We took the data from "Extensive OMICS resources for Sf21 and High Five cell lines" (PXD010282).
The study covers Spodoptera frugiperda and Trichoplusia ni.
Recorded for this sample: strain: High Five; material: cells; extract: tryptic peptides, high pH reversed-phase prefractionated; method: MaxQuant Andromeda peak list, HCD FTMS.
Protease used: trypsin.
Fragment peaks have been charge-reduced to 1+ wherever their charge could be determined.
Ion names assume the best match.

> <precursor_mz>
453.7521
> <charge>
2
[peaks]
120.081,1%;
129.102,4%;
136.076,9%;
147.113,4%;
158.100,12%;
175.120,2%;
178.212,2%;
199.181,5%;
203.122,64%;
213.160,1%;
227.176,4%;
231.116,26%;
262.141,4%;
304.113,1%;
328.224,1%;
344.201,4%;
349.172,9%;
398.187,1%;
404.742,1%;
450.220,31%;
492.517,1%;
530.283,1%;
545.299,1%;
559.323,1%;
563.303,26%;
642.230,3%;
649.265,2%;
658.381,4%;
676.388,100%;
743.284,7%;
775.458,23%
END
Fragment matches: y1 +K at 147.113; y2 +D at 262.141; y3 +S at 349.172; y4 +T at 450.220; y5 +I at 563.303; y6 +L at 676.388; y7 +V at 775.458; b2 +MV at 231.116; b3 +L at 344.201; y1-H2O at 129.102; y5-H2O at 545.299; y6-H2O at 658.381; a2 at 203.122; int LI-CO at 199.181; int VL at 213.160; int LI at 227.176; int TSD at 304.113; int LIT at 328.224
Rank 1: MVLITSDK (firm, 99%)
Formula: C39H71N9O13S
Calculated mass: 905.4892 Da
Precursor mass error: +0.5 ppm
Explained intensity: 88%
Bonds covered: 7 of 7
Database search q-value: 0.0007
Species: Trichoplusia ni
Measured neutral mass: 905.490 Da